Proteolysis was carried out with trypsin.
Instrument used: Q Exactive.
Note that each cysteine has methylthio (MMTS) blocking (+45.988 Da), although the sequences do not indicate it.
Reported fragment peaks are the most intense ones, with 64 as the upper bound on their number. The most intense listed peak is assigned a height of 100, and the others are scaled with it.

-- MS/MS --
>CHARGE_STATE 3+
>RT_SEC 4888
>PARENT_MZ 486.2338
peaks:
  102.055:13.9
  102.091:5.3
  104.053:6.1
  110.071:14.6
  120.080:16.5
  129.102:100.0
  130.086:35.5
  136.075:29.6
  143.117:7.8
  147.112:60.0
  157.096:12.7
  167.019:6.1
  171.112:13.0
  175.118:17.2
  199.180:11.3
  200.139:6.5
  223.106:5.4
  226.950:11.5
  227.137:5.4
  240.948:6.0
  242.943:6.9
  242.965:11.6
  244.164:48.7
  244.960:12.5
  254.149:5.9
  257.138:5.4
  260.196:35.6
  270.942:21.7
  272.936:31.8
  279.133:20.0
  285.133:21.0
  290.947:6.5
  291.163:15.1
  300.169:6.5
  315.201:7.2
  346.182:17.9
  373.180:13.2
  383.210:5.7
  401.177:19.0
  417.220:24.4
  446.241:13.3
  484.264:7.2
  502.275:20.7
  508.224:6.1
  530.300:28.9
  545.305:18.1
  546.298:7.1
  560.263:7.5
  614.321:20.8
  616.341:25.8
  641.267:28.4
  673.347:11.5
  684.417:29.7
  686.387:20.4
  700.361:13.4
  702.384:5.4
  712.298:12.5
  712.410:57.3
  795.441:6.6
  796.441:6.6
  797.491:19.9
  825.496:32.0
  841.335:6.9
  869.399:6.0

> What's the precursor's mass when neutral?
From (m/z − 1.00728) × 3 we get 1455.680 Da.

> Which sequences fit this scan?
HFGPSDAEAVMAPK (confidence 0.99)

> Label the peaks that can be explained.
  102.055 immonium E
  104.053 immonium M
  110.071 immonium H
  120.080 immonium F
  129.102 y1-18
  130.086 y1-17
  147.112 y1
  227.137 y2-17
  244.164 y2
  257.138 a2
  285.133 b2
  300.169 y6-17^2
  315.201 y3
  446.241 y4
  508.224 b5-18
  545.305 y5
  616.341 y6
  641.267 b6
  712.298 b7
  841.335 b8

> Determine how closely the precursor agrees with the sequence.
Referenced to the computed m/z of 486.2345, the error is -1.4 ppm.

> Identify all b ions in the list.
b2, b6, b7 and b8.

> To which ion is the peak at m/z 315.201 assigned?
m/z 315.201 is y3: the last 3 residues (APK), charge 1+.

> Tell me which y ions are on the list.
y1, y2, y3, y4, y5 and y6.